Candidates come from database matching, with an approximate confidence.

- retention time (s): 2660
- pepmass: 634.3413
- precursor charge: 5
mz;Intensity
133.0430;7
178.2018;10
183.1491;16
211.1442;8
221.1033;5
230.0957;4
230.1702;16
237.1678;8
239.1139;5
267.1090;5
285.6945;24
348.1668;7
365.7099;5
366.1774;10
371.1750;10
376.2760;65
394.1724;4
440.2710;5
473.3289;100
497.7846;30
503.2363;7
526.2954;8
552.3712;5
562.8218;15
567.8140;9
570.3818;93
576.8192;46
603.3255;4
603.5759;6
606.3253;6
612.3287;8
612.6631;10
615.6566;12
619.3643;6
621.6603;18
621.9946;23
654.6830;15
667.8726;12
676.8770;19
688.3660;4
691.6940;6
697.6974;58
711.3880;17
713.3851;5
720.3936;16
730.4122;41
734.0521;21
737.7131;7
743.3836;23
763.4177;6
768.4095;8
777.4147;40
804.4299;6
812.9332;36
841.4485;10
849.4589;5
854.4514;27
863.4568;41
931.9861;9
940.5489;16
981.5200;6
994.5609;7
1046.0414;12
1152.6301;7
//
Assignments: 376.2760 [y(1)+], 473.3289 [y(2)+], 237.1678 [y(2)++], 570.3818 [y(3)+], 285.6945 [y(3)++], 730.4122 [y(4)+], 365.7099 [y(4)++], 940.5489 [y(6)+], 440.2710 [b(3)++], 994.5609 [b(4)+], 497.7846 [b(4)++], 526.2954 [b(5)++], 1152.6301 [b(6)+], 576.8192 [b(6)++], 676.8770 [b(8)++], 720.3936 [b(9)++], 777.4147 [b(10)++], 812.9332 [b(11)++], 863.4568 [b(12)++], 931.9861 [b(13)++], 621.6603 [b(13)+++], 981.5200 [b(14)++], 654.6830 [b(14)+++], 1046.0414 [b(15)++], 697.6974 [b(15)+++], 743.3836 [b(16)+++], 552.3712 [y(3)-H2O+], 713.3851 [y(4)-NH3+], 763.4177 [y(11)-H2O++], 567.8140 [b(6)-H2O++], 667.8726 [b(8)-H2O++], 711.3880 [b(9)-H2O++], 768.4095 [b(10)-H2O++], 854.4514 [b(12)-H2O++], 183.1491 [int(PL-CO)], 211.1442 [int(PL)], 221.1033 [int(TH-H2O)], 239.1139 [int(TH)], 267.1090 [int(EH)], 348.1668 [int(HVE-H2O)], 366.1774 [int(HVE)], 371.1750 [int(PLC[Carbamidomethyl])], 503.2363 [int(HVEH)], 133.0430 [immonium C(cam)], 230.1702 [whole tag], 621.9946 [b(13)+++ iso1]
Match: [TMT6plex]-K[TMT6plex]YEDGTISSNATHVEHPLC[Carbamidomethyl]PPK[TMT6plex]
Match confidence: very strong, 99%
Modifications: a TMT 6/10/11-plex tag on the N-terminus, a TMT 6/10/11-plex tag on K1, carbamidomethylation on C19 and a TMT 6/10/11-plex tag on K22 | Formula: C131[13C]12H226N33[15N]3O42S | Matched intensity: 87% | Bond coverage: 17 of 21 | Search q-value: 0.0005 | From protein: StAR-related lipid transfer protein 5 (Stard5, Q9EPQ7)

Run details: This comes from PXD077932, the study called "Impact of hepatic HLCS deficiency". In terms of species, the sample is from Mus musculus. Sample details: run type: fraction series; material: liver; genotype: Hlcs floxed; time: 24 h fasted; tmt mix: eGFP-injected control and iCre-injected Hlcs liver knockout; fraction: 5. The protease here was trypsin. Mass spectrometer: Orbitrap Fusion Lumos. Fragmentation method: HCD.